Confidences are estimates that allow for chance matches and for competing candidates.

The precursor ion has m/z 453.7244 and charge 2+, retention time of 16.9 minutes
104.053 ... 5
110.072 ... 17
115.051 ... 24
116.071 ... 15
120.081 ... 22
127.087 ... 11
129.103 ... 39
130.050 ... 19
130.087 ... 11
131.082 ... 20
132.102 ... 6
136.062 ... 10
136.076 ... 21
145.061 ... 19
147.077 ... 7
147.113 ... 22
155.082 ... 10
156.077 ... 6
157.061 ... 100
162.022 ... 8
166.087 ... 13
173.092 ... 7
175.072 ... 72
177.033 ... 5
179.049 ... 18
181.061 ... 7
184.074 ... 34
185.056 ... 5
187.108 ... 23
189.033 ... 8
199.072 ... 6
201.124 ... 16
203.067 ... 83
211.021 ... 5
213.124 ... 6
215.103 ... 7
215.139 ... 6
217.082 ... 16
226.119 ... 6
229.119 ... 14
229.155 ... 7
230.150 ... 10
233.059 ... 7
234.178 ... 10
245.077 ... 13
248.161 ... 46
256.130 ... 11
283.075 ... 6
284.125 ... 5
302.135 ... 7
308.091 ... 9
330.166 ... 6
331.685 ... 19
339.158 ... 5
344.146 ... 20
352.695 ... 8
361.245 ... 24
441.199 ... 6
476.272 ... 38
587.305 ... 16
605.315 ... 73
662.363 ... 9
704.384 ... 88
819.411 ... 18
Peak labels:
147.113	y1 +K
248.161	y2 +T
361.245	y3 +L
476.272	y4 +D
605.315	y5 +E
704.384	y6 +V
352.695	y6^2
819.411	y7 +D
203.067	b2 +SD
302.135	b3 +V
129.103	y1-H2O
130.087	y1-NH3
230.150	y2-H2O
587.305	y5-H2O
185.056	b2-H2O
284.125	b3-H2O
175.072	a2
187.108	int DV-CO
201.124	int VE-CO
215.103	int DV
215.139	int LT
217.082	int ED-CO
229.119	int VE
245.077	int ED
330.166	int DLT
344.146	int DVE
Proposed sequence: SDVEDLTK
Confidence: almost certain
Close rivals: n/a
Chemical formula: C37H63N9O17
Error: +0.1 ppm
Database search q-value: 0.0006
From protein: Legumain (Lgmn, O89017)
Organism: Mus musculus
Measured neutral mass: 905.434 Da
Order not shown by the fragments: none

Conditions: The material is from Mus musculus. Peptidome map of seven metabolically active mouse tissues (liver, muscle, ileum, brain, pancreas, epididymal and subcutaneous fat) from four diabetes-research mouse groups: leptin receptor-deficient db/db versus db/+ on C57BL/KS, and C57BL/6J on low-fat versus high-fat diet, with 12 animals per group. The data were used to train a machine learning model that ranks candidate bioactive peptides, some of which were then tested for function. The samples were not digested with a protease. Fragmentation was carried out by HCD.